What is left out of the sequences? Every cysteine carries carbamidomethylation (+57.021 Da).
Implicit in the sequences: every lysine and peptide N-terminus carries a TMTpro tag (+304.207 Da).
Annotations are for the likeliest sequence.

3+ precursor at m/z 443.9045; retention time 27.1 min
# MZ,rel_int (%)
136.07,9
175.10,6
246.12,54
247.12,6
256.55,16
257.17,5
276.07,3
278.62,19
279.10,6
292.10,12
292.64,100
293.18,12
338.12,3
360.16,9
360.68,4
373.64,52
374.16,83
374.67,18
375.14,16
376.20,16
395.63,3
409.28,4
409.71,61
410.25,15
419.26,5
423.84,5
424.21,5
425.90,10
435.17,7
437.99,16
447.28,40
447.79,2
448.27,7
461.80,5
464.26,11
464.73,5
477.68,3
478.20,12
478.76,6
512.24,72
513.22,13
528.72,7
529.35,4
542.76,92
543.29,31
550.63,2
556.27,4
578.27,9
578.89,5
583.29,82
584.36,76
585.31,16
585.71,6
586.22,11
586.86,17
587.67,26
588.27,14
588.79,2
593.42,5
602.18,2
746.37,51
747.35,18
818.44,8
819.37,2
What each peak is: 175.10: y1 +R, 246.12: y2 +A, 375.14: y3 +E, 512.24: y4 +H, 256.55: y4^2+, 583.29: y5 +A, 292.10: y5^2+, 746.37: y6 +Y, 373.64: y6^2+, 477.68: y8^2+ +AH, 447.28: b2 +AA, 818.44: b5 +HYA, 409.71: b5^2+, 542.76: b7^2+ +HE, 578.27: b8^2+ +A, 419.26: a2, 556.27: a3, 437.99: p-H2O^3+, 136.07: immonium Y, 513.22: y4 iso1, 819.37: b5 iso1
Sequence: AAHYAHEAR
Reliability: 99%
Formula: C52[13C]7H89N17[15N]2O16 | Calculated mass: 1328.6910 Da | Share of listed intensity explained: 50% | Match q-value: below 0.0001 | From protein: Cys-tRNA(Pro) deacylase YbaK (KY5_4088c, A0A291QC71) | Position in protein: 36-44 | Precursor neutral mass: 1328.692 Da | Residues whose order the peaks leave open: none

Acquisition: This sample is of Streptomyces formicae origin. Sample conditions: material: whole-cell biomass; medium: SFM agar; time: 5 days growth. Peptides were generated by digestion with trypsin. Tandem mass spectra were obtained on Orbitrap Eclipse by means of CID fragmentation. Fragment m/z values are accurate only to about 0.5.